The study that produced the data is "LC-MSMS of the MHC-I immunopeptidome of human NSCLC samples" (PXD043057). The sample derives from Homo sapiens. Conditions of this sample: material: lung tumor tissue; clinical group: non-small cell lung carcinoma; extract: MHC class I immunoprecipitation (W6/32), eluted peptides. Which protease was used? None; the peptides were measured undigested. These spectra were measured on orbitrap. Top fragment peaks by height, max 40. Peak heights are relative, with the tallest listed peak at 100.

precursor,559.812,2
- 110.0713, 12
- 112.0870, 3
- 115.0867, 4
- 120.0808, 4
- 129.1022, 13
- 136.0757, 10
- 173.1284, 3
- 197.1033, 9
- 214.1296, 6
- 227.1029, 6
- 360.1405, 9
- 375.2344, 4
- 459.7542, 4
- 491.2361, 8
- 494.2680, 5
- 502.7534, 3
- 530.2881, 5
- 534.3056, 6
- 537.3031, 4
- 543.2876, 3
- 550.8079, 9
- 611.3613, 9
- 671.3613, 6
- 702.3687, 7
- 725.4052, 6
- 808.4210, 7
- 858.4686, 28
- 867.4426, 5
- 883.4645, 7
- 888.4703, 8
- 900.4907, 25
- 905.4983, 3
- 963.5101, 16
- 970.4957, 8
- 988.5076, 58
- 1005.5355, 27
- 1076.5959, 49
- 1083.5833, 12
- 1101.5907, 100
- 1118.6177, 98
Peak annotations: 375.2344 y3 | 905.4983 y7 | 214.1296 b2 | 491.2361 b4 | 900.4907 b7 | 494.2680 b8++ | 611.3613 y5-NH3 | 725.4052 y6-NH3 | 888.4703 y7-NH3 | 197.1033 b2-NH3 | 883.4645 b7-NH3 | 970.4957 b8-NH3 | 550.8079 precursor-H2O++ | 1118.6177 precursor | 112.0870 immonium R-NH3 | 136.0757 immonium Y
Call: GRYNPRRSL
Confidence: 0.99
Alternative assignments: none
PTMs: none
Formula: C47H79N19O13
Theoretical neutral mass: 1117.6105 Da
Intensity explained: 36%
Source protein: DNA replication licensing factor MCM7 (MCM7, P33993)
Species: Homo sapiens
Precursor neutral mass: 1117.609 Da
Order not shown by the fragments: G1-R2, Y3-N4, P5-R6